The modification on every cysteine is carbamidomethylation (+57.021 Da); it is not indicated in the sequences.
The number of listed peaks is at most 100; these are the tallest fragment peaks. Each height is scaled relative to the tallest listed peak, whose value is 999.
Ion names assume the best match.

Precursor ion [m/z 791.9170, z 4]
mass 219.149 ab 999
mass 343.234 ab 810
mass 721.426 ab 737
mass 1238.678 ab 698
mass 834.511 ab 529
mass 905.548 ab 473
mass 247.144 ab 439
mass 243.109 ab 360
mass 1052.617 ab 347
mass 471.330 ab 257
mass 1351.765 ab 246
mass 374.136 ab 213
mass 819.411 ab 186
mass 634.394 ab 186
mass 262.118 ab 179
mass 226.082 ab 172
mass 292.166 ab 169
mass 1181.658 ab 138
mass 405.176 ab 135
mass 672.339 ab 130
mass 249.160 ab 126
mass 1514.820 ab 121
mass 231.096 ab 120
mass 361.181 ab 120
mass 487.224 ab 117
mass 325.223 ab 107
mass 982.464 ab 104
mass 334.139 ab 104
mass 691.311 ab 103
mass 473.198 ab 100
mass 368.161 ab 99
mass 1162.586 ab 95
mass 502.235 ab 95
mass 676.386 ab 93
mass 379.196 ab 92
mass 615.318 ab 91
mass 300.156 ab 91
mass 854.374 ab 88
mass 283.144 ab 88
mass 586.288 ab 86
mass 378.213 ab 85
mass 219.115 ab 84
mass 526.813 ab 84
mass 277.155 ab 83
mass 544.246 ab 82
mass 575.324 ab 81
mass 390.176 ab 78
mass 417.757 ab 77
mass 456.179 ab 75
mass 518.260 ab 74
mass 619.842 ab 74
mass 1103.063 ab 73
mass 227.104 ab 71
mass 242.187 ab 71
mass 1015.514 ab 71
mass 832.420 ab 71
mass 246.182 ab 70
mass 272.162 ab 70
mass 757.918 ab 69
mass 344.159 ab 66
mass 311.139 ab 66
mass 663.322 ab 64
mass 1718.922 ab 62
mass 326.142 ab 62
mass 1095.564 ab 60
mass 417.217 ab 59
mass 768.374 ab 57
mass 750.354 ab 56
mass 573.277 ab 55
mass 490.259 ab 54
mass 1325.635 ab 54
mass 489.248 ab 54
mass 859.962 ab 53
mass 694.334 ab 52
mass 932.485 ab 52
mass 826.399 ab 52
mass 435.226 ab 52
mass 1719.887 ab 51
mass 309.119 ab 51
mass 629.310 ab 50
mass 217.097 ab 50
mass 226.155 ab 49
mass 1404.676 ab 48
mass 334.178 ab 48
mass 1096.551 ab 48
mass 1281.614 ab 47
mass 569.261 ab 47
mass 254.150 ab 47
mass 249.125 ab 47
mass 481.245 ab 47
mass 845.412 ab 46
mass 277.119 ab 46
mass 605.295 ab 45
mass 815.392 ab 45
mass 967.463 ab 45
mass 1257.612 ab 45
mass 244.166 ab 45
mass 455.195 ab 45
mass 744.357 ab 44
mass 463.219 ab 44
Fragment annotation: int(FA) at 219.12 | a2 at 219.15 | int(KP) at 226.16 | int(PE) at 227.10 | int(TE) at 231.10 | int(IK) at 242.19 | int(NQ) at 243.11 | y2 at 246.18 | b2 at 247.14 | int(EF-CO) at 249.13 | int(YL-CO) at 249.16 | int(AIS-H2O) at 254.15 | int(FN) at 262.12 | int(AIS) at 272.16 | int(EF) at 277.12 | int(YL) at 277.16 | int(FY-CO) at 283.14 | int(YK) at 292.17 | int(LGE) at 300.16 | int(FY) at 311.14 | y3-H2O at 325.22 | int(GEF) at 334.14 | int(YLG) at 334.18 | y3 at 343.23 | b3-NH3 at 344.16 | int(GFY) at 368.16 | int(PEM[Oxidation]) at 374.14 | int(SYK) at 379.20 | int(FNQ) at 390.18 | int(GEFA) at 405.18 | y7²⁺ at 417.76 | int(AISY) at 435.23 | int(YLGE) at 463.22 | y4 at 471.33 | int(NQTE) at 473.20 | int(IGFY) at 481.25 | int(PEM[Oxidation]I) at 487.22 | b4 at 489.25 | int(KPEM[Oxidation]) at 502.24 | y9²⁺ at 526.81 | int(PEM[Oxidation]IG) at 544.25 | y11²⁺ at 619.84 | y5 at 634.39 | y12²⁺ at 676.39 | int(PEM[Oxidation]IGF) at 691.31 | y6 at 721.43 | y13²⁺ at 757.92 | b7-NH3 at 815.39 | b7 at 832.42 | y7 at 834.51 | y15²⁺ at 859.96 | y8 at 905.55 | y9 at 1052.62 | y19²⁺ at 1103.06 | y10 at 1181.66 | y11 at 1238.68 | b22-NH3²⁺ at 1257.61 | y12 at 1351.77 | y13 at 1514.82 | y15 at 1718.92
Leading candidate: VFNQTEIKPEM[Oxidation]IGFYLGEFAISYKPVK
Chance of being right: 0.99
Lower-ranked matches: -
Modifications: oxidation on M11 | Formula: C150H226N32O41S | Calculated mass: 3163.6304 Da | Error: +2.7 ppm | Share of listed intensity explained: 78% | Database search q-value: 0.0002 | Protein match: Small ribosomal subunit protein uS19 (rps-15, Q9XVP0) | Location: 107-133

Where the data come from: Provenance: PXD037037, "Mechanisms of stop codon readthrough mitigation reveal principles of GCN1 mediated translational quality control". Species listed for the study: Caenorhabditis elegans and Homo sapiens. Digestion was done with trypsin. Run on Q Exactive HF, fragmented with HCD.